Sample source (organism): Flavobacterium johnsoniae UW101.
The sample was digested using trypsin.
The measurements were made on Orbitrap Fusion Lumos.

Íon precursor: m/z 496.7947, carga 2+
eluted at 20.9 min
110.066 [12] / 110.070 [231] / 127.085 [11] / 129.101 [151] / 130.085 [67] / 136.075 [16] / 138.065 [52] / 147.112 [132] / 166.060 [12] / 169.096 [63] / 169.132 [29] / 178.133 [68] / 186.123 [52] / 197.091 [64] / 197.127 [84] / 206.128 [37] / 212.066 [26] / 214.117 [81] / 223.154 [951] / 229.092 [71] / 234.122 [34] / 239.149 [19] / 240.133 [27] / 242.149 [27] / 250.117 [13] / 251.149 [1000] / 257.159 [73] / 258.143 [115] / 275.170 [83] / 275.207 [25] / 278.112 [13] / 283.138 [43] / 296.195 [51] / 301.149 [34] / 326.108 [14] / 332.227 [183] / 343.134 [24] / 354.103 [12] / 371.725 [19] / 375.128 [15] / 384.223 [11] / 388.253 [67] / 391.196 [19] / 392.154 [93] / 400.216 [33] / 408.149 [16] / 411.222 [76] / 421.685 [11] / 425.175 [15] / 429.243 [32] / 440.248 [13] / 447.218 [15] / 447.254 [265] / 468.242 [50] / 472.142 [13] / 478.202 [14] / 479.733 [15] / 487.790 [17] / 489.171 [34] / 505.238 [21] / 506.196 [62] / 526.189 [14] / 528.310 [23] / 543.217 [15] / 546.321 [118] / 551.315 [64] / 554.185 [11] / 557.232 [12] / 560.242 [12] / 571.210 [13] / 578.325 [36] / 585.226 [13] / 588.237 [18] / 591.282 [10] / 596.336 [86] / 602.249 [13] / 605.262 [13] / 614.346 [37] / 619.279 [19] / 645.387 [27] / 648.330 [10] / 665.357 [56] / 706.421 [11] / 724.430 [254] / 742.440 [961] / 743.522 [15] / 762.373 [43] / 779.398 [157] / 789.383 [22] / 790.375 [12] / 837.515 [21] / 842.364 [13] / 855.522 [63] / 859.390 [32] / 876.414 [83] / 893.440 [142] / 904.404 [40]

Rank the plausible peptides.
HLPVVN[Deamidated]GKK (0.99)

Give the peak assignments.
Imm-H at 110.070, y1-18 at 129.101, y1-17 at 130.085, y1 at 147.112, internal PV-28 at 169.132, internal GK at 186.123, internal PV at 197.127, a2 at 223.154, b2 at 251.149, y2 at 275.207, internal PVV at 296.195, internal N[Deamidated]GK at 301.149, y3 at 332.227, y7^2 at 371.725, internal VN[Deamidated]GK at 400.216, internal PVVN[Deamidated] at 411.222, y4-18 at 429.243, y4 at 447.254, internal PVVN[Deamidated]G at 468.242, parent-18^2 at 487.790, y5 at 546.321, internal PVVN[Deamidated]GK at 596.336, y6 at 645.387, y7 at 742.440, y8 at 855.522

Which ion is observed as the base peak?
The ion b2 accounts for m/z 251.149: the first 2 residues (HL), charge 1+.